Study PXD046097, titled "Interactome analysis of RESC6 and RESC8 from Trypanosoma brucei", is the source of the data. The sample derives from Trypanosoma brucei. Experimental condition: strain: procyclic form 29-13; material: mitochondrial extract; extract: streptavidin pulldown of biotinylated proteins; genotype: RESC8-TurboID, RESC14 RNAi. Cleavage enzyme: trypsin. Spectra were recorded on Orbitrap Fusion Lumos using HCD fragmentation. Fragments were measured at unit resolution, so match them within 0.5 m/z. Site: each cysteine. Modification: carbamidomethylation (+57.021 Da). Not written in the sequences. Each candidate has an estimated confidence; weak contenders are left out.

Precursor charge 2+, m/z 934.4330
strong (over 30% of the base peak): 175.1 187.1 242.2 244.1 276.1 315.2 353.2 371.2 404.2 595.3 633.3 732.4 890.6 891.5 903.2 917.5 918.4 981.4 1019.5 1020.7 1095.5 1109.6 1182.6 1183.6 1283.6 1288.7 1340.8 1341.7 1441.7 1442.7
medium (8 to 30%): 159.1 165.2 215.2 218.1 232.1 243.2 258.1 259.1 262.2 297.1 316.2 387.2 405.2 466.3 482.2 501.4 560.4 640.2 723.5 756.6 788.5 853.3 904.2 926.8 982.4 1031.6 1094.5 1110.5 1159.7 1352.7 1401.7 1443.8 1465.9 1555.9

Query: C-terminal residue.
Arginine (R)

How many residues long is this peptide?
15 amino acid residues.

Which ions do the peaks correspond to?
175.1	y1
215.2	y2-17
232.1	y2
258.1	b2-18
276.1	b2
387.2	b3-17
404.2	b3
466.3	y4
482.2	y8-18^2+
595.3	y5
981.4	y8
982.4	y8 M+1
1094.5	y9

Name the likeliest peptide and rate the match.
FQQLEQLEQEESM[+15.9949]GR
Certainty: very strong, 99%

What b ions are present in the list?
b2 and b3.